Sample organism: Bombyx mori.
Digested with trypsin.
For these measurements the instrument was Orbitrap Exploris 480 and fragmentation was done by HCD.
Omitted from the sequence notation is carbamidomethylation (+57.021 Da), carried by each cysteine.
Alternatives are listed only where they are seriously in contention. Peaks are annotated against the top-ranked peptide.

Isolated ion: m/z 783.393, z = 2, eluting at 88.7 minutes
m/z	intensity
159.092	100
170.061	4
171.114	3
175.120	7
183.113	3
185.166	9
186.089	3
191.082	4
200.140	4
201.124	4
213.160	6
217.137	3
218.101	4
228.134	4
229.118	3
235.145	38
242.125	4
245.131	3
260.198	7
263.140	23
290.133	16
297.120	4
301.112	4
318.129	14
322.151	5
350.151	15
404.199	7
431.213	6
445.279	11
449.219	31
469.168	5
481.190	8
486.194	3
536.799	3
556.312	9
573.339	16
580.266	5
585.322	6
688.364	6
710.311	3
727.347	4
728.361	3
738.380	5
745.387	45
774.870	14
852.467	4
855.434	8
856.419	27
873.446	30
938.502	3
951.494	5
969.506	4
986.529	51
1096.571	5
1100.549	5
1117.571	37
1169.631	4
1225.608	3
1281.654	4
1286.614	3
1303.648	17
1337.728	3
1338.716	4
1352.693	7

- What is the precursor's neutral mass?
  Multiplying (m/z − 1.00728) by 2 gives a neutral mass of 1564.771 Da.

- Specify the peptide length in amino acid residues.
  13 residues long.

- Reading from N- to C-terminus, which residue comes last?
  Lysine, i.e. K.

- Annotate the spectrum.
  159.09  imm W
186.09  QG internal
235.15  a2+
245.13  b2-H2O+
260.20  y2+
263.14  b2+
290.13  WM-CO internal
318.13  WM internal
350.15  YW internal
431.21  b3-H2O+
445.28  y4+
449.22  b3+
481.19  YWM internal
556.31  y5-NH3+
573.34  y5+
580.27  b4+
688.36  y6+
728.36  y7-NH3+
745.39  y7+
855.43  y8-H2O+
856.42  y8-NH3+
873.45  y8+
969.51  y9-NH3+
986.53  y9+
1100.55  y10-NH3+
1117.57  y10+
1286.61  y11-NH3+
1303.65  y11+

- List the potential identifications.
  VYWMLQGDQGQLK
Match confidence: confident

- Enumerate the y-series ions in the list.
  y2, y4, y5, y6, y7, y8, y9, y10 and y11.

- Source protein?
  Hemolin (A0A8R2QR76), residues 161 to 173; the same sequence is also encoded elsewhere (other genes: 3).

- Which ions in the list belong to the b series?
  b2, b3 and b4.

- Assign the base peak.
  m/z 159.092 = imm W; the immonium ion of tryptophan.